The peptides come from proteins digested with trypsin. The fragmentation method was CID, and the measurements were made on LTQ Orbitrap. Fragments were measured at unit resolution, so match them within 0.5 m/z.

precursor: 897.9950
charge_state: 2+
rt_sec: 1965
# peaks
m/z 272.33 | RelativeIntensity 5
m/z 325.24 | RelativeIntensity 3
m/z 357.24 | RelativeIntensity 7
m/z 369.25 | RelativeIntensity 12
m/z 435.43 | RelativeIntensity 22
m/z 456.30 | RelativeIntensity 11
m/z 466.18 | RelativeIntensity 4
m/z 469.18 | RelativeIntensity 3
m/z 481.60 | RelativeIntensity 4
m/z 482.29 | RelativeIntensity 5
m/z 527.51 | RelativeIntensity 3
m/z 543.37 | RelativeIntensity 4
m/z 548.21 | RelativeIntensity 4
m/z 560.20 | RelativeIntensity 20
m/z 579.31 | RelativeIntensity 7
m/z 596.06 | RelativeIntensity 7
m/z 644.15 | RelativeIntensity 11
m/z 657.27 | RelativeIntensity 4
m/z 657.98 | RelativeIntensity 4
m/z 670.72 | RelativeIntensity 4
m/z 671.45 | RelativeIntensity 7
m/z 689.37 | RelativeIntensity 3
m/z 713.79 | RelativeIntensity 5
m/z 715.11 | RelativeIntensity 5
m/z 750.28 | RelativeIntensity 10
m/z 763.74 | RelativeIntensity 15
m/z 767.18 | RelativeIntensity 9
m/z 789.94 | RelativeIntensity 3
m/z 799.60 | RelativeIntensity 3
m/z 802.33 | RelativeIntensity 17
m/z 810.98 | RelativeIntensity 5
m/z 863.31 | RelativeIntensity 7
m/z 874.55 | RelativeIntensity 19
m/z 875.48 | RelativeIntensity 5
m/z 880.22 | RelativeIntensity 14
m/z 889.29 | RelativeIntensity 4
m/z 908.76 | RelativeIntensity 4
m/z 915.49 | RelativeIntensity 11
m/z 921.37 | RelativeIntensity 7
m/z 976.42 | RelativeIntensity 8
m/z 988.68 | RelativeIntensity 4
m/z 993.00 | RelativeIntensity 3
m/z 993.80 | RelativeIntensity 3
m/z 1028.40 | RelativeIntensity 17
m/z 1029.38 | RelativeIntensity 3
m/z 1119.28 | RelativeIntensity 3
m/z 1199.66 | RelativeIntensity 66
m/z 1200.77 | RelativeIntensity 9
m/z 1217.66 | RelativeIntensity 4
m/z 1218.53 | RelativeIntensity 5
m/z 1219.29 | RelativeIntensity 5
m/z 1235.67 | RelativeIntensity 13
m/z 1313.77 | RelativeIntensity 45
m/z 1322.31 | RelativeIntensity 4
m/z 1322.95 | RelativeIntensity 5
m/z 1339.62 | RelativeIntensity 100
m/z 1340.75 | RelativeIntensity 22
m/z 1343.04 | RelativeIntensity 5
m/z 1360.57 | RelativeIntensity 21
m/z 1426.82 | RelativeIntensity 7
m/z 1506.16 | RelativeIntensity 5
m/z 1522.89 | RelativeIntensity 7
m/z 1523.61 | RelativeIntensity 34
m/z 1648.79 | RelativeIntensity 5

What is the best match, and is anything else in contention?
GIVVINPNNPTGALYPR - almost certain, 99%

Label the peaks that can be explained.
1199.66 → y11
1313.77 → y12
1523.61 → b15
435.43 → y3
1360.57 → b14
874.55 → y8
763.74 → y14++
369.25 → b4
1200.77 → y11 iso1
921.37 → b9
579.31 → b6-NH3
1426.82 → y13
482.29 → b5
272.33 → y2
875.48 → y8 iso1
713.79 → y13++
657.27 → y12++
988.68 → y9
548.21 → y4

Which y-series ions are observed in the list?
y2, y3, y4, y8, y9, y11, y12, y13 and y14.